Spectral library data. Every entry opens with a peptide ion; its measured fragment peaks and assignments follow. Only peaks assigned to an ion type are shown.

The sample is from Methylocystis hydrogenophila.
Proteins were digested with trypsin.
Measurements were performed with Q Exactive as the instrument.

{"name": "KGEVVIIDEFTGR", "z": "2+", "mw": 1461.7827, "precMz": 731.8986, "mz": [950.494,1049.562,837.409,1334.697,414.235,513.304,724.324,609.298,1148.631,485.308,626.388,386.240,315.166,185.165,723.391,120.081,1277.670,480.256,722.892,186.124,286.139,854.497,739.471,297.156,175.119,598.390,385.209,396.223,397.207,213.160,101.108,298.137,187.072,169.097,496.282,316.164,495.291,158.092,232.141,328.188], "height": [100,90,75,53,43,42,38,35,30,27,27,26,25,22,16,16,15,13,13,13,11,10,10,10,10,9,8,8,7,6,6,5,5,5,4,4,4,4,4,4], "assignment": ["y8","y9","y7","y12","b4","b5","y6","y5","y10","a5","b6","a4","b3","int VI-28","p-17^2","imm. F","y11","y4","p-18^2","b2","int GEV","b8","b7","b3-18","y1","a6","int GEVV","b4-18","b4-17","int VI","a1","b3-17","int GE","b2-17","b5-17","y3-17","b5-18","y1-17","y2","int EVV"]}
Confidence: 99%